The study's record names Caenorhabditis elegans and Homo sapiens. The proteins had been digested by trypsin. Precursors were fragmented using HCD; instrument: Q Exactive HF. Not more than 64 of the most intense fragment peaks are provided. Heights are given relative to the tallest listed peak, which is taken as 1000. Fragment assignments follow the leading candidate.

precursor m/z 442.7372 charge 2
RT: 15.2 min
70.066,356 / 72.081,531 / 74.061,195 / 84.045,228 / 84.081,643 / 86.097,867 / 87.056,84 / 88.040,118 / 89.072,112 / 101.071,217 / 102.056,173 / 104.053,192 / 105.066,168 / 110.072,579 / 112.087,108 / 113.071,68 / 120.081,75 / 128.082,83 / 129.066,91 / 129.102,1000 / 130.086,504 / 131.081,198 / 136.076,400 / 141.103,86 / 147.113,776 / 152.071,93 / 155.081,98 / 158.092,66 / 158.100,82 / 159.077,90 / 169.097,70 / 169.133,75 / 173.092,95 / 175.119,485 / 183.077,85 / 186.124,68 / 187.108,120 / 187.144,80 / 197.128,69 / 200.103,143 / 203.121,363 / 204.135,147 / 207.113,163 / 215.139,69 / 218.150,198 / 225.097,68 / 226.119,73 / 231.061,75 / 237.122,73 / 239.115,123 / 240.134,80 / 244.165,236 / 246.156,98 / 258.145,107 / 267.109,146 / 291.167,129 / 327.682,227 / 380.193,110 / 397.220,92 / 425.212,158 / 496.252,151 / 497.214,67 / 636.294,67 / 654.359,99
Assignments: 147.113 [y1 +K], 654.359 [y5], 327.682 [y5++], 497.214 [b4], 129.102 [y1-H2O], 130.086 [y1-NH3], 258.145 [y2-NH3], 203.121 [a2], 380.193 [internal HEI], 72.081 [V immonium], 84.045 [E-H2O immonium], 84.081 [K-NH3 immonium], 86.097 [L/I immonium], 101.071 [Q immonium], 102.056 [E immonium], 104.053 [M immonium], 110.072 [H immonium]
Likeliest peptide: MVHEIQK (prob. 80%); anything else (prob. 20%)
Measured neutral mass: 883.460 Da